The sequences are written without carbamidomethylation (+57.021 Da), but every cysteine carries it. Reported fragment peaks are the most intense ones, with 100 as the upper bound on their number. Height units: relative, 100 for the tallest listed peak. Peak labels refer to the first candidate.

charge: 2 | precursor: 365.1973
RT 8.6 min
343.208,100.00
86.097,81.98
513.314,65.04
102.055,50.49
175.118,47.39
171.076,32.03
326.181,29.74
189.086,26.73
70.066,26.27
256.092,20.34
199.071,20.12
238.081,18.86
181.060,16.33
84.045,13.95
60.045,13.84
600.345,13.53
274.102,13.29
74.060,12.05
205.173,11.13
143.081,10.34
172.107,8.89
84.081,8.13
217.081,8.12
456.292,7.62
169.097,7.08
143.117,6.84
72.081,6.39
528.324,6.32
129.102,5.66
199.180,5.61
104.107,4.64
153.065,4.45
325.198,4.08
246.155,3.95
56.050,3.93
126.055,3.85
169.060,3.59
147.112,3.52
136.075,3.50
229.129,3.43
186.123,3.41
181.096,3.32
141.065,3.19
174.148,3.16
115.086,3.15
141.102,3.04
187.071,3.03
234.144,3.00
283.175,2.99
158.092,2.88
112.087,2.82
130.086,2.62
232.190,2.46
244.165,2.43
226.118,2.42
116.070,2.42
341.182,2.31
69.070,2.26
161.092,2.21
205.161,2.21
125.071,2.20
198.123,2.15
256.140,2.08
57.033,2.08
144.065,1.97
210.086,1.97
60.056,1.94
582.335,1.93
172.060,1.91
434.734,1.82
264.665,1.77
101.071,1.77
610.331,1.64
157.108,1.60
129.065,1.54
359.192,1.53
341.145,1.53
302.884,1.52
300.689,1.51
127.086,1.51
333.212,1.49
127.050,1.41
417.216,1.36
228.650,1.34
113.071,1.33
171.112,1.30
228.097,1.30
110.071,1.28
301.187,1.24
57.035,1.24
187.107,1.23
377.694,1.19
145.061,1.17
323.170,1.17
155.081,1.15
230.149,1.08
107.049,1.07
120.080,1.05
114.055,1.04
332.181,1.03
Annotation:
ion	m/z
y3	343.208
imm. L/I	86.097
y5	513.314
a1	102.055
y1	175.118
y3-NH3	326.181
a2	189.086
imm. P	70.066
b3-H2O	256.092
b2-H2O	199.071
imm. E-H2O	84.045
imm. S	60.045
y6	600.345
b3	274.102
b2	217.081
y4	456.292
int(PA)	169.097
int(GI-CO)	143.117
y3-H2O	325.198
y2	246.155
y2-NH3	229.129
int(PA-CO)	141.102
y1-NH3	158.092
imm. R-NH3	112.087
y6-H2O	582.335
y1-H2O	157.108
int(SG-H2O)	127.050
y4++	228.650
int(GI)	171.112
int(SG)	145.061
Candidates:
1. ESGIPAR | 99%
Precursor error: -2.3 ppm; Explained intensity: 68%; Cleavages seen: 6 of 6; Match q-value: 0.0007; Observed mass: 728.380 Da; Residues whose order the peaks leave open: none

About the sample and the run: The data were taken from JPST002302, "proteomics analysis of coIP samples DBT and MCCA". The biological source of the sample is Mus musculus. Sample conditions: treatment: anti-MCCA antibody pull-down. Protease for the digest: trypsin. For these measurements the instrument was Q Exactive and fragmentation was done by HCD.